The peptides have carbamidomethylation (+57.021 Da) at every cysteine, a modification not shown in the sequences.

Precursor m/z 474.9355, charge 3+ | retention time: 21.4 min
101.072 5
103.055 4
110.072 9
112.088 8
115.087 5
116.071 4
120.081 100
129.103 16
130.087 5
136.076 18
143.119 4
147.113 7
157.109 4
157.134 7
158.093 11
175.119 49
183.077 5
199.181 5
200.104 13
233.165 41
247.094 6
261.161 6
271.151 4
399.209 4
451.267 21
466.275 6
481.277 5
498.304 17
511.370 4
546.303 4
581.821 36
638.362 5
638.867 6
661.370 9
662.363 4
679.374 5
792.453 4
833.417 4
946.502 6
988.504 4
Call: FIAQLNREYLR (0.99)
Modified residues: none
Molecular formula: C65H103N19O17
Theoretical neutral mass: 1421.7779 Da
Mass error: +4.7 ppm
Explained intensity: 69%
Backbone bonds with an ion: 5 of 10
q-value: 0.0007
Protein: Succinate dehydrogenase/fumarate reductase, Fe-S protein subunit (sdhB, A0A0K2GJ86)
Residues: 232-242
Peak identities:
mz,ion
175.119,y1
451.267,y3
546.303,y8²⁺
581.821,y9²⁺
638.362,y10²⁺
261.161,b2
157.109,y1-H2O
158.093,y1-NH3
233.165,a2
200.104,internal-AQ
271.151,internal-NR
101.072,immonium Q
112.088,immonium R-NH3
120.081,immonium F
136.076,immonium Y
638.867,y10²⁺ isotope

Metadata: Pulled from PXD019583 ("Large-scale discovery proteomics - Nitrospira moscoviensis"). The sample was sourced from Nitrospira moscoviensis. Recorded for this sample: strain: M-1; genome: NZ_CP011801.1; material: cells; medium: NOB mineral salts medium with nitrite; setting: membrane bioreactor, steady state; extract: membrane protein fraction (DDM solubilised). Cleavage enzyme: trypsin. The mass spectrometer was Q Exactive.